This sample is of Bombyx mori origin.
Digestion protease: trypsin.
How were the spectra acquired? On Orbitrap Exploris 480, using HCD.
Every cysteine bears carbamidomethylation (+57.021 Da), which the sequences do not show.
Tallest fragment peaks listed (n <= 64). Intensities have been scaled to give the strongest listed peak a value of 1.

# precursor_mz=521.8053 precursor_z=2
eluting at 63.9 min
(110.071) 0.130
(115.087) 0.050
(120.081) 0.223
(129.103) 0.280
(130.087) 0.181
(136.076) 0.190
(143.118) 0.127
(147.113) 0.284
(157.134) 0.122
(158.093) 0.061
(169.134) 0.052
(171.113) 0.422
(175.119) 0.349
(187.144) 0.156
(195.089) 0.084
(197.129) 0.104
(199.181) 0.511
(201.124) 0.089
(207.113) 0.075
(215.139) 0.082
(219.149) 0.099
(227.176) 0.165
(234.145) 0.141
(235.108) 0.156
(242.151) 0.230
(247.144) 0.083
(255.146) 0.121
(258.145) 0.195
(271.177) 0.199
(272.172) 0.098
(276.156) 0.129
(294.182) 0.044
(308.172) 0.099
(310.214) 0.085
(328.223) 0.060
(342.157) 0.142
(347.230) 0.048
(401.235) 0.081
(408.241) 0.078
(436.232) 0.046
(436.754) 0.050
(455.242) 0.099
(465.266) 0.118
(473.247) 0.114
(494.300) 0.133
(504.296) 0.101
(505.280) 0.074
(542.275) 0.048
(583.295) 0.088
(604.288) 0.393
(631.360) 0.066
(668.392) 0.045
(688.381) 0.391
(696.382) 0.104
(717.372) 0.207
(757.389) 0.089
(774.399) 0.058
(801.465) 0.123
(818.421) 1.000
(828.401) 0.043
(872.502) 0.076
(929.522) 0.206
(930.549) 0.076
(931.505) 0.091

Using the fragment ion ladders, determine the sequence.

At charge 2+, a precursor m/z of 521.8053 gives a neutral mass of 1041.596 Da.

y ladder, starting at 19.018 for water plus a proton, read from the C-terminus:
y1 147.113: +128.095 = K
y2 234.145: +87.032 = S
y3 347.230: +113.085 = L/I
y4 494.300: +147.070 = F
y5 631.360: +137.060 = H
y6 688.381: +57.021 = G
y7 801.465: +113.084 = L/I
y8 872.502: +71.037 = A
y9 929.522: +57.020 = G
From the final y ion to the full peptide (MH+): 113.08 = L/I

b ladder, starting at 1.007 for a proton, read from the N-terminus:
b2 171.113: +170.106 = a gap that fits A + V, or G + L/I (order open)
b3 242.151: +71.038 = A
b 696.382: +454.231 = a gap, left open
Gap between the last b ion and the whole peptide (MH+, less water): 328.21 = a gap, left open

Spectrum assigned to LGAIGHFLSK (calc. 1041.597 Da). Telling L from I takes more than these masses.

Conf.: 0.99
Ions assigned:
171.113	b2+
688.381	y6+
147.113	y1+
129.103	y1-H2O+
242.151	b3+
120.081	immonium F
929.522	y9+
130.087	y1-NH3+
342.157	GHF internal
234.145	y2+
494.300	y4+
110.071	immonium H
143.118	a2+
801.465	y7+
465.266	y9++
696.382	b7+
455.242	IGHF internal
308.172	IGH internal
401.235	y7++
872.502	y8+
631.360	y5+
436.754	y8++
347.230	y3+
668.392	a7+
Looks chimeric with: IITIMSNPR/2 at m/z 522.80, with y1+ 175.119, b2+ 227.176, y2+ 272.172, b3+ 328.223, y4+ 473.247, y5+ 604.288, y6+ 717.372, y7+ 818.421, y8+ 931.505